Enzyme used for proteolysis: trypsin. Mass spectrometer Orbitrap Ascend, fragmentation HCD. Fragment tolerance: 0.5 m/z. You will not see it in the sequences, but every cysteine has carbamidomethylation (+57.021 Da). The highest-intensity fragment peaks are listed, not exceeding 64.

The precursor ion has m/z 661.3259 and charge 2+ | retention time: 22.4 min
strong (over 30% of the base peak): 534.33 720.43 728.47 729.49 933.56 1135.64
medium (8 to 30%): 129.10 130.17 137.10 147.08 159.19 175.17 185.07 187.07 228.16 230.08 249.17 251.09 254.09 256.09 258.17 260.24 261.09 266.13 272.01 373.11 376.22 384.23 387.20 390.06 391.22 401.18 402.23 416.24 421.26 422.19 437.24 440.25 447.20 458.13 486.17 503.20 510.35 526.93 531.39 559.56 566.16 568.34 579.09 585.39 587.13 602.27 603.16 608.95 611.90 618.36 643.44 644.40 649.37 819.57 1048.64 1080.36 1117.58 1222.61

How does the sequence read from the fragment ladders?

At charge 2+, a precursor m/z of 661.3259 gives a neutral mass of 1320.637 Da.

Stepping through the y ions from the C-terminus, beginning from water plus a proton (19.018):
y ion 421.26: +402.24 = a gap that this step does not resolve
y ion 534.33: +113.07 = L/I
y ion 649.37: +115.04 = D
y ion 720.43: +71.06 = A
y ion 819.57: +99.14 = V
y ion 933.56: +113.99 = N
y ion 1048.64: +115.08 = D
y ion 1135.64: +87.00 = S
y ion 1222.61: +86.97 = S
From the last y ion to the intact peptide (MH+): 99.03 = V

The b series is read from the N-terminus and starts from a proton (1.007):
b ion 187.07: +186.06 = a gap consistent with W, or A + D, or E + G, or S + V
b ion 503.20: +316.13 = a gap consistent with C(+57.02) + R
b ion 602.27: +99.07 = V

Combined: VSSDNVADL<gap 402.24>. These steps give only the mass of each gap. L is written for L/I.

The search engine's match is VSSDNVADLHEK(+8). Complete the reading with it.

402.24 = HEK(+8) (calculated 402.211)
The whole peptide comes to 1320.640 Da, against 1320.637 measured.

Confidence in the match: 0.99
Explained peaks:
421.26  y3 +HEK(+8)
534.33  y4 +L
649.37  y5 +D
720.43  y6 +A
819.57  y7 +V
933.56  y8 +N
1048.64  y9 +D
1135.64  y10 +S
568.34  y10²⁺
1222.61  y11 +S
611.90  y11²⁺
187.07  b2 +VS
503.20  b5 +SDN
602.27  b6 +V
137.10  y1-H2O
1117.58  y10-H2O
256.09  b3-H2O
486.17  b5-NH3
585.39  b6-NH3
159.19  a2
422.19  y3 iso1